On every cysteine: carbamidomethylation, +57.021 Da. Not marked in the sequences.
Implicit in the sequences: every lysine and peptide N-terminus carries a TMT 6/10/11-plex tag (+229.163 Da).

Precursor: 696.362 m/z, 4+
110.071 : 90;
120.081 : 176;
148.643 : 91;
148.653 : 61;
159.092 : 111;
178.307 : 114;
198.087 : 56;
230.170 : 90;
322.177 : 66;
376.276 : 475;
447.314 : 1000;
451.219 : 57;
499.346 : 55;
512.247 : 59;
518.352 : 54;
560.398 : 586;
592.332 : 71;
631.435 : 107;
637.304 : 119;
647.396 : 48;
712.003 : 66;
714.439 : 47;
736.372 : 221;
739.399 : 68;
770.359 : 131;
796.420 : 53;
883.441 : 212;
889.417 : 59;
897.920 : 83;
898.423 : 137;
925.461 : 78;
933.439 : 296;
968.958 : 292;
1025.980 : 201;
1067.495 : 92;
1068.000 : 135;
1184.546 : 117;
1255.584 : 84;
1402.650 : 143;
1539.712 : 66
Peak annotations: 376.276 = y1 +K, 447.314 = y2 +A, 560.398 = y3 +I, 631.435 = y4 +A, 637.304 = b3 +DEY, 736.372 = b4 +V, 883.441 = b5 +F, 1184.546 = b7 +WD, 1255.584 = b8 +A, 1402.650 = b9 +F, 1539.712 = b10 +H, 770.359 = b10^2, 897.920 = b13^2 +PSA, 933.439 = b14^2 +A, 968.958 = b15^2 +A, 1025.980 = b16^2 +N, 1067.495 = b17-18^2, 1068.000 = b17-17^2, 512.247 = PSAAAN internal, 110.071 = imm H, 120.081 = imm F, 159.092 = imm W, 230.170 = cleaved tag, 898.423 = b13^2 13C
Proposed sequence: DEYVFWDAFHPSAAANTAIAK
Posterior probability: 99%
Other contenders: none close
Calculated monoisotopic mass: 2781.4168 Da; Share of listed intensity explained: 83%; Bond coverage: 15 of 20; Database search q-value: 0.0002; Precursor neutral mass: 2781.419 Da; Order not shown by the fragments: D1-Y3, W6-D7, P11-A13

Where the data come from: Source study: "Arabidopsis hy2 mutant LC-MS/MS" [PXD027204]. Sampled organism(s): Arabidopsis thaliana. Protease for the digest: trypsin. Fragmentation was carried out by HCD, with Orbitrap Fusion Lumos as the instrument.